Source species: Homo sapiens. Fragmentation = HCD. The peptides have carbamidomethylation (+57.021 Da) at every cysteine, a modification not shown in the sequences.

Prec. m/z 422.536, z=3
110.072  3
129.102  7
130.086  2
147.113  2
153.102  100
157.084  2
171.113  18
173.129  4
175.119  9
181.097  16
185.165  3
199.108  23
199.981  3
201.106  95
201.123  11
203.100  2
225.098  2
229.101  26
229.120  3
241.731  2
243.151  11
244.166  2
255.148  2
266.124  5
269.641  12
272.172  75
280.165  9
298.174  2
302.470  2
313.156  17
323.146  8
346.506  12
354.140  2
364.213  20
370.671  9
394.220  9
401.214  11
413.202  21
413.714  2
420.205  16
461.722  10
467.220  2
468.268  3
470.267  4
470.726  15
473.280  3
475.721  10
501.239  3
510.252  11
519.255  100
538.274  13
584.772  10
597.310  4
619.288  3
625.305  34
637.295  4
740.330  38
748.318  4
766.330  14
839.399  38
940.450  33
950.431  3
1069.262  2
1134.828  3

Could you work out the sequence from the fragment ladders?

Precursor m/z 422.536 at 3+ works out to 1264.586 Da neutral mass.

From a start of water plus a proton (19.018), the y ions read from the C-terminal end:
y1 175.119: +156.101 = R
y2 272.172: +97.053 = P
y3 401.214: +129.042 = E
y4 538.274: +137.060 = H
y5 625.305: +87.031 = S
y6 740.330: +115.025 = D
y7 839.399: +99.069 = V
y8 940.450: +101.051 = T
From the final y ion to the whole peptide (MH+): 325.14 = an unresolved gap

Reading, N- to C-terminus: [325.14]TVDSHEPR (unresolved stretches are given as masses).

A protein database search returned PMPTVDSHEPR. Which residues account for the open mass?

Gap 325.14 -> PMP (325.146)
Calculated mass 1264.587 Da; observed 1264.586 Da.

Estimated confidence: 0.99
Fragment ions:
519.255  y9^2+
201.106  a2
272.172  y2
740.330  y6
839.399  y7
625.305  y5
940.450  y8
229.101  b2
199.108  int. PT
413.202  int. PTVD
171.113  int. PT-28
313.156  y5^2+
420.205  y7^2+
181.097  int. PT-18
470.726  y8^2+
538.274  y4
346.506  y9^3+
269.641  y4^2+
201.123  int. TV
401.214  y3
510.252  y9-18^2+
584.772  y10^2+
461.722  y8-18^2+
175.119  y1
370.671  y6^2+
280.165  int. PTV-18
637.295  int. PTVDSH
173.129  int. TV-28
110.072  imm H
354.140  int. SHE
225.098  int. SH
298.174  int. PTV
255.148  y2-17